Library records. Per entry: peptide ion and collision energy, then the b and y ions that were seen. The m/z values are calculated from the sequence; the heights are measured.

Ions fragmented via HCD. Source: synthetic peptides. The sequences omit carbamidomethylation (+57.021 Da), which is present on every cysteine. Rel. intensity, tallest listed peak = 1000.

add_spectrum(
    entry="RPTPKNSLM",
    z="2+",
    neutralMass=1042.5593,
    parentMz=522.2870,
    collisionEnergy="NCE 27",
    peakList=[(150.06,177,"y1"),(254.16,283,"b2"),(263.14,192,"y2"),(347.70,98,"b6++"),(350.17,31,"y3"),(355.21,491,"b3"),(391.22,308,"b7++"),(447.76,1000,"b8++"),(580.36,382,"b5"),(689.37,150,"y6"),(694.40,275,"b6"),(781.43,208,"b7"),(790.41,46,"y7"),(887.47,85,"y8"),(894.52,98,"b8")]
)

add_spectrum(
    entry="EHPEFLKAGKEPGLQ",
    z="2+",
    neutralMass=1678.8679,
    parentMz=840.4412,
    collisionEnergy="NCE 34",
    peakList=[(147.08,233,"y1"),(260.16,126,"y2"),(267.11,1000,"b2"),(317.18,45,"y3"),(364.16,53,"b3"),(414.23,851,"y4"),(464.27,19,"y9++"),(493.20,62,"b4"),(520.81,5,"y10++"),(543.28,29,"y5"),(594.34,17,"y11++"),(640.27,66,"b5"),(658.86,20,"y12++"),(671.37,36,"y6"),(707.39,200,"y13++"),(728.39,108,"y7"),(753.36,55,"b6"),(767.41,24,"b14++"),(775.92,18,"y14++"),(799.43,141,"y8"),(881.45,20,"b7"),(927.53,145,"y9"),(952.49,19,"b8"),(1009.51,11,"b9"),(1040.61,69,"y10"),(1137.61,22,"b10"),(1187.68,51,"y11"),(1266.65,38,"b11"),(1316.72,24,"y12"),(1413.77,240,"y13"),(1533.81,8,"b14")]
)

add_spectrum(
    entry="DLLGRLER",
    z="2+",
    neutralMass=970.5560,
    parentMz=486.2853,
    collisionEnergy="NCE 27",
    peakList=[(175.12,217,"y1"),(229.12,112,"b2"),(287.18,5,"y4++"),(304.16,7,"y2"),(315.69,10,"y5++"),(342.20,17,"b3"),(372.23,35,"y6++"),(399.23,4,"b7++"),(417.25,33,"y3"),(428.77,1000,"y7++"),(555.32,31,"b5"),(630.37,11,"y5"),(668.41,12,"b6"),(743.45,13,"y6"),(797.45,188,"b7")]
)

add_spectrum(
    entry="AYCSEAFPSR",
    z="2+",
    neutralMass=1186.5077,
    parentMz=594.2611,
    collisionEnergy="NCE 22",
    peakList=[(175.12,20,"y1"),(235.11,256,"b2"),(262.15,27,"y2"),(359.20,693,"y3"),(395.14,385,"b3"),(477.21,1000,"y8++"),(482.17,39,"b4"),(506.27,396,"y4"),(558.74,146,"y9++"),(577.31,450,"y5"),(611.21,91,"b5"),(682.25,139,"b6"),(706.35,228,"y6"),(793.38,706,"y7"),(829.32,152,"b7"),(926.37,7,"b8"),(953.41,567,"y8"),(1013.40,3,"b9"),(1116.48,3,"y9")]
)